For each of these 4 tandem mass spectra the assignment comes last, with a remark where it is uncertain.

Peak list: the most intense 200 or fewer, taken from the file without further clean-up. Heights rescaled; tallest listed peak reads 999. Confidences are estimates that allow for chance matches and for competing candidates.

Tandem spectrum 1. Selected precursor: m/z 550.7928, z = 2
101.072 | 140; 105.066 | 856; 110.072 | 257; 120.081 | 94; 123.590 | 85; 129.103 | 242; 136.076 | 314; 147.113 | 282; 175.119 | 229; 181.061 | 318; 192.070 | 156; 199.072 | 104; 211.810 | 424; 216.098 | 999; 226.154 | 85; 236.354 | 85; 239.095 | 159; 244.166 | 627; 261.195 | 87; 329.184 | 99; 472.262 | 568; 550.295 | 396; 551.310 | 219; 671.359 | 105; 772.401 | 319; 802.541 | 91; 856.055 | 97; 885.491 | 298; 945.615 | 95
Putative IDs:
1) SQLTAQPMPK (prob. 99%)
Theoretical neutral mass: 1099.5696 Da
Explained intensity: 48%
Bond coverage: 6 of 9
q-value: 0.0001
Fragment assignments: 101.072 -> immonium Q, 129.103 -> y1-H2O, 147.113 -> y1, 199.072 -> b2-NH3, 216.098 -> b2, 244.166 -> y2, 329.184 -> b3, 472.262 -> y4, 671.359 -> y6, 772.401 -> y7, 885.491 -> y8

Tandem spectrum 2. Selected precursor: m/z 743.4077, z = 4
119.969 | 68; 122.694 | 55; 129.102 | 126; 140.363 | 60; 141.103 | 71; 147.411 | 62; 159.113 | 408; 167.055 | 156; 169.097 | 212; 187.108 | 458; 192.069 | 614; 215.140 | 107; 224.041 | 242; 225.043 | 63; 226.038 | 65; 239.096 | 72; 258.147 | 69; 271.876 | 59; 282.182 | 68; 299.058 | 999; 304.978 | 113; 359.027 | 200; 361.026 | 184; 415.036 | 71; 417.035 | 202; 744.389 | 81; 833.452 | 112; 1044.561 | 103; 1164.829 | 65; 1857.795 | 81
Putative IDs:
1) SVAPALGAGNGVVLKPHEETPIC[+71.0371]GGTLIAK (prob. 60%)
Fragment assignments: 129.102 -> y1-H2O, 159.113 -> a2, 169.097 -> b2-H2O, 187.108 -> b2, 258.147 -> b3, 282.182 -> int PAL, 833.452 -> y8

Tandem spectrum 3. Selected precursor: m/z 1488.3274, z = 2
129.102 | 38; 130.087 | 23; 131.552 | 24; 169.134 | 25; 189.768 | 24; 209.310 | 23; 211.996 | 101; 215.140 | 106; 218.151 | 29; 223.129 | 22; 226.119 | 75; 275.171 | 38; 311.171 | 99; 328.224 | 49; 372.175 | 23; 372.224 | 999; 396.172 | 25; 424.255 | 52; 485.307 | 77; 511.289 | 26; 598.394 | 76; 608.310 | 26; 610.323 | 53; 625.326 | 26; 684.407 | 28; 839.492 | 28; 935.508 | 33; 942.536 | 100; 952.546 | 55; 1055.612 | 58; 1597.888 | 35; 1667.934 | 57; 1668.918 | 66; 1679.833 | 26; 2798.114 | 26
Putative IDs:
1) TLISNPVNIADAVAEADLLIC[+71.0371]AVLIPGAK (prob. 90%)
Fragment assignments: 129.102 -> y1-H2O, 130.087 -> y1-NH3, 215.140 -> b2, 218.151 -> y2, 226.119 -> int PGA, 275.171 -> y3, 311.171 -> int NPV, 328.224 -> b3, 372.224 -> y4, 424.255 -> int PVNI, 485.307 -> y5, 511.289 -> b5-H2O, 598.394 -> y6, 610.323 -> int PVNIAD, 935.508 -> b9-NH3, 942.536 -> y9, 952.546 -> b9, 1055.612 -> y10, 1667.934 -> y16

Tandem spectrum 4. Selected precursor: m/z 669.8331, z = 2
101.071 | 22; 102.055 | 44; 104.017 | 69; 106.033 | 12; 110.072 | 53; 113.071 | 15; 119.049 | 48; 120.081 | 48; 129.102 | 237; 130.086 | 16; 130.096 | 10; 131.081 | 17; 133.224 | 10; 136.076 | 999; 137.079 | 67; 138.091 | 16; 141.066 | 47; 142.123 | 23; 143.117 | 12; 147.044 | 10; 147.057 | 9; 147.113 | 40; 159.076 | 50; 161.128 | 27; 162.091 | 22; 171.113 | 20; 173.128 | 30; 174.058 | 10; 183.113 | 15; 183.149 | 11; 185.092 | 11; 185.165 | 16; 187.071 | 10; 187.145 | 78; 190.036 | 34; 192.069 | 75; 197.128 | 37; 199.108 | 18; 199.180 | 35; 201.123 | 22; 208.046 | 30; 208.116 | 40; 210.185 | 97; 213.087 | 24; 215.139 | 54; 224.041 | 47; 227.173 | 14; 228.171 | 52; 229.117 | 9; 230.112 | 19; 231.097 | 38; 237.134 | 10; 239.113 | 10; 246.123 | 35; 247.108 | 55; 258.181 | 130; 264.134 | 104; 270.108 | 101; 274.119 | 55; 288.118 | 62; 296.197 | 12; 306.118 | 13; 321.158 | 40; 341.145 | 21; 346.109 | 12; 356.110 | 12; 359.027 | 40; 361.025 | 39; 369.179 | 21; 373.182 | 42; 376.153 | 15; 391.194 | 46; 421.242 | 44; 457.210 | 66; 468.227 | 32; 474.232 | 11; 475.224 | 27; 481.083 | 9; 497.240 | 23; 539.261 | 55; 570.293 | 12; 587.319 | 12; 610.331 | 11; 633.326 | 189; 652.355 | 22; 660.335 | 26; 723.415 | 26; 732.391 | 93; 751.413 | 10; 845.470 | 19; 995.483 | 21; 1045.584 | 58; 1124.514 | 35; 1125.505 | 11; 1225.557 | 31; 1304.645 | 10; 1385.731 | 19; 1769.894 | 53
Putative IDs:
1) ITEEDVIAFC[+71.0371]K (prob. 90%)
Fragment assignments: 102.055 -> immonium E, 120.081 -> immonium F, 129.102 -> y1-H2O, 130.086 -> y1-NH3, 147.113 -> y1, 187.145 -> a2, 197.128 -> b2-H2O, 215.139 -> b2, 321.158 -> y2, 468.227 -> y3, 539.261 -> y4, 652.355 -> y5, 751.413 -> y6, 995.483 -> y8, 1124.514 -> y9, 1225.557 -> y10

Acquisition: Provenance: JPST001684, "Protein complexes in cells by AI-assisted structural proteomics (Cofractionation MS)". Source species: Bacillus subtilis subsp. subtilis str. 168. The study maps protein–protein interactions in Bacillus subtilis by combining in-cell crosslinking MS, co-fractionation MS and AlphaFold-Multimer structure prediction. In this co-fractionation dataset, lysates of cells crosslinked in vivo with DSSO and of untreated cells (three replicates each) were separated by size exclusion chromatography and fractions analysed by label-free LC-MS/MS to compare co-elution profiles. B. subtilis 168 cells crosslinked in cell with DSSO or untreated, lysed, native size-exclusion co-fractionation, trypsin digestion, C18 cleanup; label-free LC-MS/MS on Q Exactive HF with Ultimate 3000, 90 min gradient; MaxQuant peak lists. Digested with trypsin.